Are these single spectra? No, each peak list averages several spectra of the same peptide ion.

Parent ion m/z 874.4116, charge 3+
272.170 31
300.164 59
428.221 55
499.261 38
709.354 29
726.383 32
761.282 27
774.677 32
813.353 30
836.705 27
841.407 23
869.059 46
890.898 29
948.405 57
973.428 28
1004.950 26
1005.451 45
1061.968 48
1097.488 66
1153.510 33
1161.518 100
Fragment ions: 761.282: y7; 973.428: y9; 890.898: y16(2+); 948.405: y17(2+); 1004.950: y18(2+); 1061.968: y19(2+); 1097.488: y20(2+); 1161.518: y21(2+); 774.677: y21(3+); 836.705: y22(3+); 300.164: b2; 428.221: b3; 499.261: b4; 726.383: b6; 841.407: b7; 709.354: b6-17; 272.170: a2; 1005.451: y18(2+) M+1
Rank 1: LWQANLDGVWHEQAVLDC(+57.02)SGSHV - 0.90
Modified residues: carbamidomethylation on C18; Chemical formula: C115H169N33O36S

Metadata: The biological material was derived from Zea mays. Fragmentation: CID.